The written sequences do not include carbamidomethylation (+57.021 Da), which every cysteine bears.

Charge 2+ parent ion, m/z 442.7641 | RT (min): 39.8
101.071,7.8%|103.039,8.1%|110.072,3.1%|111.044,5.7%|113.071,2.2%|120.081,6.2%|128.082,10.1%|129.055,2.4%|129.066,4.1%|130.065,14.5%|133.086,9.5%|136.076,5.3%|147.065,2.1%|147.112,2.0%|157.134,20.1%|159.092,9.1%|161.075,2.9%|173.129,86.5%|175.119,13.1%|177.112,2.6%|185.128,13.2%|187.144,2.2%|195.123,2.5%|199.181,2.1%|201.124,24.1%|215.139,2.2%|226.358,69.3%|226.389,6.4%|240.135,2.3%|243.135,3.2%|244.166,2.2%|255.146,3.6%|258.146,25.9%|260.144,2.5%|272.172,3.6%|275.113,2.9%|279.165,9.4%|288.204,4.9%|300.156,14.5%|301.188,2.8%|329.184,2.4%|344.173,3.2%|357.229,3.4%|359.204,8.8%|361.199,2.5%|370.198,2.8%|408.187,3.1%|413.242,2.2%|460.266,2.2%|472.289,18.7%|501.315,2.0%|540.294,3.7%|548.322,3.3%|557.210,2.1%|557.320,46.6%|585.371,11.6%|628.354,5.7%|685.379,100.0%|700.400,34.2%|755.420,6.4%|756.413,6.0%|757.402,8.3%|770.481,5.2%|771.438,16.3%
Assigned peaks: 175.12 is y1 +R, 272.17 is y2 +P, 359.20 is y3 +S, 472.29 is y4 +L, 585.37 is y5 +I, 700.40 is y6 +D, 771.44 is y7 +A, 185.13 is b2 +LA, 300.16 is b3 +D, 413.24 is b4 +I, 255.15 is y2-NH3, 157.13 is a2
Best match: LADILSPR 99%
Modified residues: none | Precursor mass error: +1.1 ppm | Share of listed intensity explained: 22% | Backbone bonds with an ion: 7 of 7 | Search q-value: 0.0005 | Taxon: Homo sapiens | Measured neutral mass: 883.514 Da | Stretches of unproven order: none

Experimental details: The sample analysed here came from Homo sapiens. Digestion of the proteins employed trypsin. These are HCD spectra acquired on Orbitrap Exploris 480.